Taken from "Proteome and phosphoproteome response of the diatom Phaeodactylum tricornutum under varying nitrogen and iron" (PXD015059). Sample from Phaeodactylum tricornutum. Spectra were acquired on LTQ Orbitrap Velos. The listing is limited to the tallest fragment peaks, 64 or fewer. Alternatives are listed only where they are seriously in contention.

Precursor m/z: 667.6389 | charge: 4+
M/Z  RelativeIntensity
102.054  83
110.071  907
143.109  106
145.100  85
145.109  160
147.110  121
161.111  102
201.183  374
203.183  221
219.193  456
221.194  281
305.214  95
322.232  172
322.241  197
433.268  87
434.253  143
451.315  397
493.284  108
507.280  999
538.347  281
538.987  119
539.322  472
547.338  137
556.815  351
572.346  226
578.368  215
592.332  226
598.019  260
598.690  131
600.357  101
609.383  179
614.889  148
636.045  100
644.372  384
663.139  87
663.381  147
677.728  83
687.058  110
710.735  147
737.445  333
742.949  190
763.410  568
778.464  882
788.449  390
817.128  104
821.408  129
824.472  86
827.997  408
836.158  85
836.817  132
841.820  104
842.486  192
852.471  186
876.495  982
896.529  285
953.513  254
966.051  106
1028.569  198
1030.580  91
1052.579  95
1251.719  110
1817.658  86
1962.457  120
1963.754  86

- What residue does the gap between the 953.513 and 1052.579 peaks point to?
  The spacing comes out at 99.066. That corresponds to valine (V), residue mass 99.068.

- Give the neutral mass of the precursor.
  2666.526 Da, obtained as 4 × (m/z − 1.00728).

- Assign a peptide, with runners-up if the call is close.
  (itraq8)-ELSELHVAK(itraq8)VTDGAASK(itraq8)
Probability correct: 99%
Other possibilities: none found

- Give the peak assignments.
  451.32	y1
538.35	y2
609.38	y3
737.45	y5
852.47	y6
953.51	y7
1052.58	y8
742.95	y9++
778.46	y10++
828.00	y11++
896.53	y12++
598.02	y12+++
434.25	b1
547.34	b2
763.41	b4
876.50	b5
507.28	b6++
556.82	b7++
592.33	b8++
539.32	b9+++
572.35	b10+++
966.05	b12++
644.37	b12+++
663.38	b13+++
687.06	b14+++
710.74	b15+++
663.14	p-H2O++++
102.05	imm(E)
110.07	imm(H)
305.21	intact tag

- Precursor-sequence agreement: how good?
  Error -4.0 ppm vs. calculated m/z 667.6416.

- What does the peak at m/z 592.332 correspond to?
  The ion observed at m/z 592.332 is b8++. It represents the first 8 residues (ELSELHVA), charge 2+.

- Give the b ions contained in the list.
  b1, b2, b4, b5, b6, b7, b8, b9, b10, b12, b13, b14 and b15.